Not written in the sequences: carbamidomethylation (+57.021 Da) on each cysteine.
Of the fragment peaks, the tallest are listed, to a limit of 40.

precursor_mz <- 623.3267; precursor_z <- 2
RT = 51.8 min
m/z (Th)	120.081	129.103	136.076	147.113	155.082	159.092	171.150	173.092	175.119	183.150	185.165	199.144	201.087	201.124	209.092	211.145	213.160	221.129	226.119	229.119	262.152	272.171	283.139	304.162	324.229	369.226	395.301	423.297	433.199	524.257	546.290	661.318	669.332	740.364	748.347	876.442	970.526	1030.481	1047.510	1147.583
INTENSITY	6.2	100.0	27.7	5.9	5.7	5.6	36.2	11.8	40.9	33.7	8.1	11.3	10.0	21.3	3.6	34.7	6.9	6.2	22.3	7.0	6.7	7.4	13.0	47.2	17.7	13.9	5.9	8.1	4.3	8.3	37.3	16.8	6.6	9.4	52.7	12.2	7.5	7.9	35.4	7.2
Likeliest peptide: VVGNKSDLEER
Chance of being right: 99%
Precursor error: +2.2 ppm
Intensity explained: 46%
Source protein: Ras-related protein Ral-B (RALB, P11234)
Position in protein: 125-135
Protein's organism: Homo sapiens
Observed mass: 1244.639 Da
Ions assigned: 748.347 (y6), 304.162 (y2), 175.119 (y1), 546.290 (y4), 171.150 (a2), 1047.510 (y9), 201.124 (internal DL-CO), 661.318 (y5), 876.442 (y7), 199.144 (b2), 524.257 (y9++), 1030.481 (y9-NH3), 229.119 (internal DL)

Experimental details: The sample was sourced from Homo sapiens. Fragmentation mode: HCD.